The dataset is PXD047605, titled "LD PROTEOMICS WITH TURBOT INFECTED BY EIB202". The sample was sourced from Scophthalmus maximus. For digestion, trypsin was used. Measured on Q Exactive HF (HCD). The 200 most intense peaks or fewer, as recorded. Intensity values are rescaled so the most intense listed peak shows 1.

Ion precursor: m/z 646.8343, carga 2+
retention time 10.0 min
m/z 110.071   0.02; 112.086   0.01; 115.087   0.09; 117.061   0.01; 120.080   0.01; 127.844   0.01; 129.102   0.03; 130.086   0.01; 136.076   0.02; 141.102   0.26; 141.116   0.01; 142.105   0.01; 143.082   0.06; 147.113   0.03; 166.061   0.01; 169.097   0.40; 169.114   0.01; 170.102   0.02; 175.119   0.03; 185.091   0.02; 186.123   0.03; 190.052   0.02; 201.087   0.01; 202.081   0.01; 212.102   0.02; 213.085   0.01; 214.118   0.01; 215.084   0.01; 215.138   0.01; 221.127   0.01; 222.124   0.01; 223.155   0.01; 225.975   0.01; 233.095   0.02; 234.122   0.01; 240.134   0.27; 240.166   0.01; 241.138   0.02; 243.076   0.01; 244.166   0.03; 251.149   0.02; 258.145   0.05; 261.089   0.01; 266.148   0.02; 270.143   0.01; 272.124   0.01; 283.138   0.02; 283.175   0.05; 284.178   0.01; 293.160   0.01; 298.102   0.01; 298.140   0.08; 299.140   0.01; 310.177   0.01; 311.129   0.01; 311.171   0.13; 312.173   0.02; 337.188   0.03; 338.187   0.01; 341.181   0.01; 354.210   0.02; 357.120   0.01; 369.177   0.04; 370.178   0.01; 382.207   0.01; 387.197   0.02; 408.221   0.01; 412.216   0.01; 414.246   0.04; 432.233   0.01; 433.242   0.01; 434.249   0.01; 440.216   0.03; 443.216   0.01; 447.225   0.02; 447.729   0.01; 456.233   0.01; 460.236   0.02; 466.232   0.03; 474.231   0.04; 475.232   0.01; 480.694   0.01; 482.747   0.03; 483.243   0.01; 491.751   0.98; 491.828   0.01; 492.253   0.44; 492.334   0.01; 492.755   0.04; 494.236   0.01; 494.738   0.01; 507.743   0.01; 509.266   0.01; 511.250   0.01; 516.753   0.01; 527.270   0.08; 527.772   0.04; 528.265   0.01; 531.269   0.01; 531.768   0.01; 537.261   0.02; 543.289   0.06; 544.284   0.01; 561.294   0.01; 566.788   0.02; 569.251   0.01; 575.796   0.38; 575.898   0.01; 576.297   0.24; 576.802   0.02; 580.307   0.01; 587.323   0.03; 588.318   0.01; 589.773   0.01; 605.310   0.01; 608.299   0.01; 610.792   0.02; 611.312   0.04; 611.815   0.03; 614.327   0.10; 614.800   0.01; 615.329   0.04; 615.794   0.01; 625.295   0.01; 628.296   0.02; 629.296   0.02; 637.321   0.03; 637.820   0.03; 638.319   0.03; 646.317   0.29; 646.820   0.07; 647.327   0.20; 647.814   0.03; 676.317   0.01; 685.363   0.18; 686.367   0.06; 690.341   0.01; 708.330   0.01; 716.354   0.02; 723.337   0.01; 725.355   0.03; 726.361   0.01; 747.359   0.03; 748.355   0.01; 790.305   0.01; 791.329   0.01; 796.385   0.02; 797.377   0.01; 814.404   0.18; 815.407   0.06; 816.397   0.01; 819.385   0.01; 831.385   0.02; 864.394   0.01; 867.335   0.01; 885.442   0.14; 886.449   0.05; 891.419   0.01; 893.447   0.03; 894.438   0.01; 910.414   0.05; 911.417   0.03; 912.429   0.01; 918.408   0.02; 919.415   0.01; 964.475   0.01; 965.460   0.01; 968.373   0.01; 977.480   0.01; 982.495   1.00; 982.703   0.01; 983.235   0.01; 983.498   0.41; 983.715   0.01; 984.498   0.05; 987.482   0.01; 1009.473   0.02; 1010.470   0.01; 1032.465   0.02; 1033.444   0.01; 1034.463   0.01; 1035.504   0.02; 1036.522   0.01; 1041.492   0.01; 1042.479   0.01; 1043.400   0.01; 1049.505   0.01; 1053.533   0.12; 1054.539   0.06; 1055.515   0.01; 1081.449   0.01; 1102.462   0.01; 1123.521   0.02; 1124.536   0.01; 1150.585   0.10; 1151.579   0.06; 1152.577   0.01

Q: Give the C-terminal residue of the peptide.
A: A = alanine.

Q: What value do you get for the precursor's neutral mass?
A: M = (m/z − 1.00728) × 2 = 1291.654 Da.

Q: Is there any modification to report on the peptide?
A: No, nothing to report.

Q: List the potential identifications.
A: AAPAPAEAAERPAA [0.99]

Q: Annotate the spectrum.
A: immonium R-NH3 = 112.086; a2 = 115.087; int. AP-CO = 141.102; int. AP-CO isotope = 142.105; b2 = 143.082; int. AP = 169.097; int. AP isotope = 170.102; int. AE = 201.087; b3-H2O = 222.124; b3 = 240.134; b3 isotope = 241.138; y3 = 258.145; int. PAP = 266.148; int. AEA = 272.124; a4 = 283.175; a4 isotope = 284.178; b4-H2O = 293.160; int. PAE = 298.140; b4 = 311.171; b4 isotope = 312.173; int. APAP = 337.188; int. APAE = 369.177; int. APAE isotope = 370.178; b5 = 408.221; y4 = 414.246; int. PAEAA = 440.216; int. PAPAE = 466.232; y10-H2O^2+ = 482.747; y10-NH3^2+ = 483.243; y10^2+ = 491.751; y10^2+ isotope = 492.253; y10^2+ 2nd isotope = 492.755; y11^2+ = 527.270; y11^2+ isotope = 527.772; y5 = 543.289; b12^2+ = 566.788; y12^2+ = 575.796; y12^2+ isotope = 576.297; y12^2+ 2nd isotope = 576.802; a7 = 580.307; b7 = 608.299; y13^2+ = 611.312; y13^2+ isotope = 611.815; y6 = 614.327; y6 isotope = 615.329; y7 = 685.363; y7 isotope = 686.367; y8-NH3 = 797.377; y8 = 814.404; y8 isotope = 815.407; y9 = 885.442; y9 isotope = 886.449; y10-NH3 = 965.460; y10 = 982.495; y10 isotope = 983.498; y10 2nd isotope = 984.498; y11 = 1053.533; y11 isotope = 1054.539; y12 = 1150.585; y12 isotope = 1151.579; y12 2nd isotope = 1152.577

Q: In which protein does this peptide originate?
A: Reticulon (SMAX5B_017757, A0A2U9CEZ8), residues 144 to 157; the same sequence is also encoded elsewhere (other genes: 2).